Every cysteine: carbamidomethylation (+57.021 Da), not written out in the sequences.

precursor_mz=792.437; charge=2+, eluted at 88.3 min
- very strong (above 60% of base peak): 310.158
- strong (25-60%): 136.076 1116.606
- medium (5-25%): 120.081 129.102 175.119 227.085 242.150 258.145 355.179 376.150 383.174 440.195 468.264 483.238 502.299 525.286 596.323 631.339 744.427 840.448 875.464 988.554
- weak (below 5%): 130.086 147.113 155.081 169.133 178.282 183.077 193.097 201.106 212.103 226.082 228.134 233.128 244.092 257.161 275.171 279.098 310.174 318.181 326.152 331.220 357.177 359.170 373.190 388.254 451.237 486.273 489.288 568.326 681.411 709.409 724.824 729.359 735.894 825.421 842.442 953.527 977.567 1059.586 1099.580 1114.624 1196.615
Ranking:
#1 LK[Biotin]GALMLENLQK	strong, 90%
PTMs: biotinylation on K2; Chemical formula: C70H122N18O19S2; Theoretical neutral mass: 1582.8575 Da; Backbone bonds with an ion: 11 of 11; Protein's organism: Mus musculus
Peak annotations:
- 129.102: y1-18
- 130.086: y1-17
- 147.113: y1
- 242.150: int(GAL)
- 257.161: y2-18
- 258.145: y2-17
- 275.171: y2
- 357.177: int(LEN)
- 373.190: int(GALM)
- 388.254: y3
- 451.237: b2-17
- 468.264: b2
- 483.238: int(K[Biotin]GA)
- 502.299: y4
- 525.286: b3
- 568.326: a4
- 596.323: b4
- 631.339: y5
- 681.411: a5
- 709.409: b5
- 735.894: y11^2
- 744.427: y6
- 840.448: b6
- 875.464: y7
- 953.527: b7
- 988.554: y8
- 1059.586: y9
- 1099.580: y10-17
- 1116.606: y10
- 1196.615: b9

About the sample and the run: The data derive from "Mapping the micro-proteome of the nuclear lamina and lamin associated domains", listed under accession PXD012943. Sample origin: Mus musculus. The proteins were cleaved with trypsin. The measurements used LTQ Orbitrap as the mass spectrometer and HCD for fragmentation.